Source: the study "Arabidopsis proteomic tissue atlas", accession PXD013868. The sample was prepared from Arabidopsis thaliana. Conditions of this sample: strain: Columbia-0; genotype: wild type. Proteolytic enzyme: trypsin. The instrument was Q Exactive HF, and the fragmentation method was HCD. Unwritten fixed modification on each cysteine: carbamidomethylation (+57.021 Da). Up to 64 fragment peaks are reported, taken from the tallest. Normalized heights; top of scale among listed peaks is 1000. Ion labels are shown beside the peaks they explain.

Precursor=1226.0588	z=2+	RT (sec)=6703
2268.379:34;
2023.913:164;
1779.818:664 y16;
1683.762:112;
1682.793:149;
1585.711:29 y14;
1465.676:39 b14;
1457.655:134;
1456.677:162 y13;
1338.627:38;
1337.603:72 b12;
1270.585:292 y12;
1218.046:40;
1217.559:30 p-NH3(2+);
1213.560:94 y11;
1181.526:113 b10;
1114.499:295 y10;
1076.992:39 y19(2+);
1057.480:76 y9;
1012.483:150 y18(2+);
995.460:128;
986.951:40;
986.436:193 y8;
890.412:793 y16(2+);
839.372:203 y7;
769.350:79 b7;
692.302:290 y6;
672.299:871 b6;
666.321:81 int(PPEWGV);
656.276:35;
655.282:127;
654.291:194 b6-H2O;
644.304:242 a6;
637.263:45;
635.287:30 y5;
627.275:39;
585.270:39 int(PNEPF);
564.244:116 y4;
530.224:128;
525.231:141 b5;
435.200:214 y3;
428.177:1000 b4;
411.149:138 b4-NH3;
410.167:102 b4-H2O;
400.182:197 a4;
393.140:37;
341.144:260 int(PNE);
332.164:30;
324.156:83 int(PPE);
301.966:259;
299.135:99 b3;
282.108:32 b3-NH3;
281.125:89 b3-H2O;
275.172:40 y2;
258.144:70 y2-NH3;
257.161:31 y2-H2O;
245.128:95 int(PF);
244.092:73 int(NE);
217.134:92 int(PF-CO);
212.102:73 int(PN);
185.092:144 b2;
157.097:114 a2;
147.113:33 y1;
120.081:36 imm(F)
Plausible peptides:
- SPNEPFPPEWGVGAFFGAECQK, 0.99
Chemical formula: C113H155N27O33S
Calculated monoisotopic mass: 2450.1001 Da
Mass error: +1.2 ppm
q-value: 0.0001